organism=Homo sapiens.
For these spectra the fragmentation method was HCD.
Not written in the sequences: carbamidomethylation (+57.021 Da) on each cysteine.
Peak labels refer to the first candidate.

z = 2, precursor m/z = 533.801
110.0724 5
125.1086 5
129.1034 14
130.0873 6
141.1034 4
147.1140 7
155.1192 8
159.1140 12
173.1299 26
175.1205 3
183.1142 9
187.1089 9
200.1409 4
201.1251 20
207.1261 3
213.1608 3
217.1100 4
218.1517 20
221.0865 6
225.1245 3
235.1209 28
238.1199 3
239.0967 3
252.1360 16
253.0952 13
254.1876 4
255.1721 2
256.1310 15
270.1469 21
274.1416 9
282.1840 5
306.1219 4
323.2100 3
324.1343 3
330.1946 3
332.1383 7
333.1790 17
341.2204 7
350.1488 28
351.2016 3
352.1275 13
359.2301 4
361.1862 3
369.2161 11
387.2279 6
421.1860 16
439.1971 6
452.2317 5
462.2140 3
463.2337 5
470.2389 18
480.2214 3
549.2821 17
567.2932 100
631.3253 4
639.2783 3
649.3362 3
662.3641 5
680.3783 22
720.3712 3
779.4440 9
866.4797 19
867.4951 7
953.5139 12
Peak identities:
imm(H)	110.0724
y1-H2O	129.1034
y1-NH3	130.0873
y1	147.1140
SV-CO internal	159.1140
a2	173.1299
b2-H2O	183.1142
SV internal	187.1089
y2-H2O	200.1409
b2	201.1251
PH-CO internal	207.1261
VL internal	213.1608
y2	218.1517
PH internal	235.1209
HD internal	253.0952
SSV-H2O internal	256.1310
b3-H2O	270.1469
SSV internal	274.1416
HDA internal	324.1343
y3	333.1790
PHD internal	350.1488
a4	359.2301
b4-H2O	369.2161
b4	387.2279
PHDA internal	421.1860
y4-H2O	452.2317
LPHD internal	463.2337
y4	470.2389
y5-H2O	549.2821
y5	567.2932
y6-H2O	662.3641
y6	680.3783
y7	779.4440
y8	866.4797
y9	953.5139
Proposed peptide: LSSVLPHDAK
Confidence in the match: confident, 99%
Lower-ranked matches: none close
Modified residues: none
Molecular formula: C47H79N13O15
Calculated monoisotopic mass: 1065.5819 Da
Bond coverage: 9 of 9
Source protein: DNA replication ATP-dependent helicase/nuclease DNA2 (DNA2, P51530)
Protein's organism: Homo sapiens
Measured neutral mass: 1065.587 Da
Residues whose order the peaks leave open: none